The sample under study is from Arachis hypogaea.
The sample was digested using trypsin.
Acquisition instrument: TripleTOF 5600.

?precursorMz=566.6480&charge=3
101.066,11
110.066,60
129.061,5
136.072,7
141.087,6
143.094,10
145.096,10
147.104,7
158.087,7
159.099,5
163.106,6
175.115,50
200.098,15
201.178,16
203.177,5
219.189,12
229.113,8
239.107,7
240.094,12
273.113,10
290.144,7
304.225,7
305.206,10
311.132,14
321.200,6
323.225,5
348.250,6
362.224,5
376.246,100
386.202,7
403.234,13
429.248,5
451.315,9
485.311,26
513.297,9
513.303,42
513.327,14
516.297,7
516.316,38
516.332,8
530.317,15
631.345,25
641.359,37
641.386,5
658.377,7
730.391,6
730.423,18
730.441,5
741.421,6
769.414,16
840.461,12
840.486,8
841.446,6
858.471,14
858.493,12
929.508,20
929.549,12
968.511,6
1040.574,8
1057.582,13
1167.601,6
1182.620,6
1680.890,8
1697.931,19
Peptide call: [iTRAQ8plex]-AHQQAQVDIIDR, probability 99%
PTMs: an iTRAQ 8-plex tag on the N-terminus
Error: +3.4 ppm
Intensity explained: 49%
Cleavages seen: 10 of 11
Observed mass: 1696.922 Da
Order not shown by the fragments: D11-R12
Peak assignments:
101.066,11 <n/a>
110.066,60 <n/a>
129.061,5 <n/a>
136.072,7 <n/a>
141.087,6 <n/a>
143.094,10 <n/a>
145.096,10 <n/a>
147.104,7 <n/a>
158.087,7 <n/a>
159.099,5 <n/a>
163.106,6 <n/a>
175.115,50 <n/a>
200.098,15 <n/a>
201.178,16 <n/a>
203.177,5 <n/a>
219.189,12 <n/a>
229.113,8 <n/a>
239.107,7 <n/a>
240.094,12 <n/a>
273.113,10 <n/a>
290.144,7 <y2>
304.225,7 <n/a>
305.206,10 <n/a>
311.132,14 <n/a>
321.200,6 <n/a>
323.225,5 <n/a>
348.250,6 <a1>
362.224,5 <n/a>
376.246,100 <b1>
386.202,7 <y3-NH3>
403.234,13 <y3>
429.248,5 <n/a>
451.315,9 <n/a>
485.311,26 <a2>
513.297,9 <n/a>
513.303,42 <b2>
513.327,14 <n/a>
516.297,7 <n/a>
516.316,38 <y4>
516.332,8 <n/a>
530.317,15 <n/a>
631.345,25 <y5>
641.359,37 <b3>
641.386,5 <n/a>
658.377,7 <n/a>
730.391,6 <n/a>
730.423,18 <y6>
730.441,5 <n/a>
741.421,6 <n/a>
769.414,16 <b4>
840.461,12 <b5>
840.486,8 <n/a>
841.446,6 <y7-NH3>
858.471,14 <y7>
858.493,12 <n/a>
929.508,20 <y8>
929.549,12 <n/a>
968.511,6 <b6>
1040.574,8 <n/a>
1057.582,13 <y9>
1167.601,6 <y10-H2O>
1182.620,6 <b8>
1680.890,8 <n/a>
1697.931,19 <precursor>